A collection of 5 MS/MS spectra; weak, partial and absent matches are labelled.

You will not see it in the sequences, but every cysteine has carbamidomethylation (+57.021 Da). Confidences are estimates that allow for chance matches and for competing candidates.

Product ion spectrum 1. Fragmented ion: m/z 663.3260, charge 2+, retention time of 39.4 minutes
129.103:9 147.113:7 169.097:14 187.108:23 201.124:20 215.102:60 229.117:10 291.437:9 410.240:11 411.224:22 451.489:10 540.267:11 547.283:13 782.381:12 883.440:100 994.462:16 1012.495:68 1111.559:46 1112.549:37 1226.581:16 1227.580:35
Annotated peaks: 147.113: y(1) +K, 411.224: y(3) +TY, 540.267: y(4) +Q[Deamidated], 883.440: y(7) +TEL, 1012.495: y(8) +E, 1111.559: y(9) +V, 1226.581: y(10) +D, 215.102: b(2) +VD, 129.103: y(1)-H2O, 994.462: y(8)-H2O, 187.108: a(2), 201.124: internal VE-CO, 229.117: internal VE
Likeliest peptide: VDVETELQ[Deamidated]TYK [99%]

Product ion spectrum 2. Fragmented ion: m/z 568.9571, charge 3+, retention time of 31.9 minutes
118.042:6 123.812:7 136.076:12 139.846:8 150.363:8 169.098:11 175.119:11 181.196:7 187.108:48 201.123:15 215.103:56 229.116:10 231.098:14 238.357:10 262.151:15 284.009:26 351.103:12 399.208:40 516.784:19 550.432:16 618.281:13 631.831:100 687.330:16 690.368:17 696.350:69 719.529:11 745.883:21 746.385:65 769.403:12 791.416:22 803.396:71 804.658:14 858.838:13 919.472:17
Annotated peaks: 175.119: y(1) +R, 262.151: y(2) +S, 399.208: y(3) +H, 690.368: y(5) +YK, 791.416: y(6) +T, 919.472: y(7) +Q, 516.784: y(8)++ +L, 631.831: y(10)++ +TE, 696.350: y(11)++ +E, 745.883: y(12)++ +V, 803.396: y(13)++ +D, 215.103: b(2) +VD, 187.108: a(2), 201.123: internal VE-CO, 229.116: internal VE, 231.098: internal ET, 136.076: imm Y
Likeliest peptide: VDVETELQTYKHSR [99%]

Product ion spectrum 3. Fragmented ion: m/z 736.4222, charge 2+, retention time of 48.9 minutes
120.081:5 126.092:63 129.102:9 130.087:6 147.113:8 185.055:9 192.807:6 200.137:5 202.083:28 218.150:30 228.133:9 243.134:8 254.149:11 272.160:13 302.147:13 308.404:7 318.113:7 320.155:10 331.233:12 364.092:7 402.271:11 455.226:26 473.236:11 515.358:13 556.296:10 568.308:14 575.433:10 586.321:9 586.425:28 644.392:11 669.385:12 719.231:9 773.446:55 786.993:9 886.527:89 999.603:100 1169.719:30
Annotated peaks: 147.113: y(1) +K, 218.150: y(2) +A, 331.233: y(3) +I, 402.271: y(4) +A, 515.358: y(5) +L, 644.392: y(6) +E, 773.446: y(7) +E, 886.527: y(8) +I, 999.603: y(9) +L, 1169.719: y(10) +K[Acetyl], 202.083: b(2) +SN, 473.236: b(4) +TK[Acetyl], 586.321: b(5) +L, 129.102: y(1)-H2O, 130.087: y(1)-NH3, 185.055: b(2)-NH3, 455.226: b(4)-H2O, 568.308: b(5)-H2O, 243.134: internal IE, 254.149: internal TK[Acetyl]-H2O, 272.160: internal TK[Acetyl], 126.092: imm K(ac)-NH3
Likeliest peptide: SNTK[Acetyl]LIEELAIAK [70%]; [Acetyl]-SNTKLIEELAIAK [30%]
Same sequence; the site is what is uncertain.

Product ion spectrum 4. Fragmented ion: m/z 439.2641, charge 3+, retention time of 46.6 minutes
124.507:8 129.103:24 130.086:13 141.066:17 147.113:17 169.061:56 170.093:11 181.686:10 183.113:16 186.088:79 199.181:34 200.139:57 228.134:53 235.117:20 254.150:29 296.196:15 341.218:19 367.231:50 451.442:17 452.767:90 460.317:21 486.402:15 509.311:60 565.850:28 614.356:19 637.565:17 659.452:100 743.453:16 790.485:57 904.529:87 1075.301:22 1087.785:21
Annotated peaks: 147.113: y(1) +K, 460.317: y(4) +LSI, 659.452: y(6) +AK, 790.485: y(7) +M, 904.529: y(8) +N, 452.767: y(8)++, 509.311: y(9)++ +L, 565.850: y(10)++ +L, 186.088: b(2) +AN, 129.103: y(1)-H2O, 130.086: y(1)-NH3, 614.356: y(11)-NH3++, 169.061: b(2)-NH3, 200.139: internal AK, 228.134: internal NL, 341.218: internal NLL
Likeliest peptide: ANLLNMAKLSIK [99%]

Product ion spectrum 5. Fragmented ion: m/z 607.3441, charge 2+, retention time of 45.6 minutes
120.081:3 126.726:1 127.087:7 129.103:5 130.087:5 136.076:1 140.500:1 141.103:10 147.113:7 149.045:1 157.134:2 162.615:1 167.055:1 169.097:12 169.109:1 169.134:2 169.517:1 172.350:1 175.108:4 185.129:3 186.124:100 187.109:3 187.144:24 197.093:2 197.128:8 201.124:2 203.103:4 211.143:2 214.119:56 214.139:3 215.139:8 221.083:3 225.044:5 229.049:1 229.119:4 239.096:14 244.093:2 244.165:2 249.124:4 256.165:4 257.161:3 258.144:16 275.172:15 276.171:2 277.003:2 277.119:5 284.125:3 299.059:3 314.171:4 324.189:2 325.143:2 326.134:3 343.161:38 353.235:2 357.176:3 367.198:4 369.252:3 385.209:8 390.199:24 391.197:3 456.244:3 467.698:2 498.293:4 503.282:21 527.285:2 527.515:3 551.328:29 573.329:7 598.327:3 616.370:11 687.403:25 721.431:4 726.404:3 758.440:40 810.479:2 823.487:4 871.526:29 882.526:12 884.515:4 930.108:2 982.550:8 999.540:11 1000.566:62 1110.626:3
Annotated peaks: 147.113: y(1) +K, 275.172: y(2) +Q, 390.199: y(3) +D, 503.282: y(4) +L, 616.370: y(5) +I, 687.403: y(6) +A, 758.440: y(7) +A, 871.526: y(8) +I, 1000.566: y(9) +Q[Deamidated], 214.119: b(2) +NV, 343.161: b(3) +Q[Deamidated], 456.244: b(4) +I, 527.285: b(5) +A, 129.103: y(1)-H2O, 130.087: y(1)-NH3, 257.161: y(2)-H2O, 258.144: y(2)-NH3, 982.550: y(9)-H2O, 197.093: b(2)-NH3, 326.134: b(3)-NH3, 186.124: a(2), 157.134: internal IA-CO, 185.129: internal IA, 201.124: internal VQ[Deamidated]-CO, 229.119: internal VQ[Deamidated], 244.093: internal DQ, 256.165: internal IAA, 314.171: internal Q[Deamidated]IA, 357.176: internal LDQ, 369.252: internal IAAI, 385.209: internal Q[Deamidated]IAA
Likeliest peptide: NVQ[Deamidated]IAAILDQK [99%]

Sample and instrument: The material is from Homo sapiens. Proteins were proteolysed with trypsin. Fragmentation mode: HCD.